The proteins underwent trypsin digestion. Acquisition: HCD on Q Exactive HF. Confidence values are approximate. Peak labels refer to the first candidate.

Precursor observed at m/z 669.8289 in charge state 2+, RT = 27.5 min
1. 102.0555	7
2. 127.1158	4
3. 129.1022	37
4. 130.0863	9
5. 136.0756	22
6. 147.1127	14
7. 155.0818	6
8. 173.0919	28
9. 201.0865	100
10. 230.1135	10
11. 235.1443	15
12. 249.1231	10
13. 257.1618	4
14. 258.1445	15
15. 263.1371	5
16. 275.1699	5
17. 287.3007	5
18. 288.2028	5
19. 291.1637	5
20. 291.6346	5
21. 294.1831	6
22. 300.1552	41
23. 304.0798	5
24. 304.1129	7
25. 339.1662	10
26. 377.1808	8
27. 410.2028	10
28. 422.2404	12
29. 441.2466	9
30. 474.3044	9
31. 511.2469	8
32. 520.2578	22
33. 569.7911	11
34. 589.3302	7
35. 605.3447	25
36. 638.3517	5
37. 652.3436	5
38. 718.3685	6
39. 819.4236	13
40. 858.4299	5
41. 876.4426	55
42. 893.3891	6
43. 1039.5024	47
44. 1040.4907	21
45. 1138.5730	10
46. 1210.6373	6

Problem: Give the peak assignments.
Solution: imm. E 102.06, y1-H2O 129.10, y1-NH3 130.09, imm. Y 136.08, y1 147.11, a2 173.09, b2 201.09, int VY-CO 235.14, y2-H2O 257.16, y2-NH3 258.14, int VY 263.14, y2 275.17, b3 300.16, y4 474.30, y9-H2O(2+) 511.25, y9(2+) 520.26, y10(2+) 569.79, y5 589.33, y6 718.37, y7 819.42, y8-H2O 858.43, y8 876.44, y9 1039.50, y10 1138.57

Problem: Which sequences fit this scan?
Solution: AEVYGTEDAKQK 99%

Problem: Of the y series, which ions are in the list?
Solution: y1, y2, y4, y5, y6, y7, y8, y9 and y10.

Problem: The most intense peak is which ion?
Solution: The ion b2 gives the peak at m/z 201.0865; it corresponds to the first 2 residues (AE), charge 1+.